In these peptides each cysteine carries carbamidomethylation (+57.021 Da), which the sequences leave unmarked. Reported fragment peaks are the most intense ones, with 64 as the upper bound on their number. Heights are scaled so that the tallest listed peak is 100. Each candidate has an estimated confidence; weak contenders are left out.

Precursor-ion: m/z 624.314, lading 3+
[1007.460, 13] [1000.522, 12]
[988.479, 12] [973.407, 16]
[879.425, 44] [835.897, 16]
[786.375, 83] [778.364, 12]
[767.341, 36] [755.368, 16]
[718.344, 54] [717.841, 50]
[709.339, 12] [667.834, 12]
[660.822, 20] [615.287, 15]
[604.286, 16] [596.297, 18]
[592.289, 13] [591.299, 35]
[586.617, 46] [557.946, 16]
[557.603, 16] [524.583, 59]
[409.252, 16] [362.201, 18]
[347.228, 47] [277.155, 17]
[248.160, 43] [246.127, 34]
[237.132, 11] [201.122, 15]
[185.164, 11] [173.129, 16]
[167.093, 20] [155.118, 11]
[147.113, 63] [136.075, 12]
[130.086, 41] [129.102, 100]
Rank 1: LSVHNEERESSLQSQK, probability 99%
Share of listed intensity explained: 61%
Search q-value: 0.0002
Protein: Protein hook (A0A7M7M6L3)
Position in protein: 551-566
Measured neutral mass: 1869.920 Da
Identified fragments:
y1-H2O+	129.102
y1-NH3+	130.086
y1+	147.113
a2+	173.129
b2+	201.122
y3+	362.201
y13+++	524.583
y14+++	557.603
y15+++	586.617
y10++	596.297
y11++	660.822
y12-NH3++	709.339
y12++	717.841
y12++ 13C	718.344
b13++	755.368
y13++	786.375
y14++	835.897
y15++	879.425

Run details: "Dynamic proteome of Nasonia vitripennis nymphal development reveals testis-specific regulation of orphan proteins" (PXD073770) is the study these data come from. The origin of the sample is Nasonia vitripennis. Enzymatic digestion was performed using trypsin. These spectra were measured on Q Exactive HF.